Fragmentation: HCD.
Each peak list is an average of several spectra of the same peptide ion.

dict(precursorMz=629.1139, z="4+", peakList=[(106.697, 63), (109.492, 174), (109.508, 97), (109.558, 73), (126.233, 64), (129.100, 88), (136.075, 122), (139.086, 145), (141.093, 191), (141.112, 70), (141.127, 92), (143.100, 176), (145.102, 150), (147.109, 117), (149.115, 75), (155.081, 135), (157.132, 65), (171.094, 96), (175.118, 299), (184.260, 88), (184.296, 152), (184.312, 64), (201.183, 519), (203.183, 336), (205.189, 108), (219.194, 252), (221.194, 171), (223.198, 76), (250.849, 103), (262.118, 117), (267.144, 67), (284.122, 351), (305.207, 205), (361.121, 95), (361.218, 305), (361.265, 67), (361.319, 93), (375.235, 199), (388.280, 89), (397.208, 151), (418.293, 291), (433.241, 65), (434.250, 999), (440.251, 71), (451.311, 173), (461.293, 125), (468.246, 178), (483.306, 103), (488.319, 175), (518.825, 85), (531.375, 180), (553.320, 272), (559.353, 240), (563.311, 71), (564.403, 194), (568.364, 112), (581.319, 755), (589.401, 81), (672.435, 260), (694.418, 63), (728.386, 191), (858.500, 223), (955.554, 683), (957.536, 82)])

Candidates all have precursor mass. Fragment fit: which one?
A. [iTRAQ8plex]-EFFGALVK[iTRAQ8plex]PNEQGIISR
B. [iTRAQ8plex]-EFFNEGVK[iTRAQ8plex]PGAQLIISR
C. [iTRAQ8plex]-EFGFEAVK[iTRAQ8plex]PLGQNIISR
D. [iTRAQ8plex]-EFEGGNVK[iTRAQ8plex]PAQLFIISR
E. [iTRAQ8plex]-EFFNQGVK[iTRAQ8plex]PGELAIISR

E.

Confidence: 99%
Peaks accounted for:
- 175.12: y1
- 284.12: int PGE
- 305.21: whole tag
- 375.24: y3
- 397.21: int PGEL
- 434.25: b1
- 468.25: int PGELA
- 488.32: y4
- 553.32: a2
- 559.35: y5
- 563.31: b2-H2O
- 581.32: b2
- 589.40: int GVK[iTRAQ8plex]
- 672.44: y6
- 694.42: y10++
- 728.39: b3
- 858.50: y8
- 955.55: y9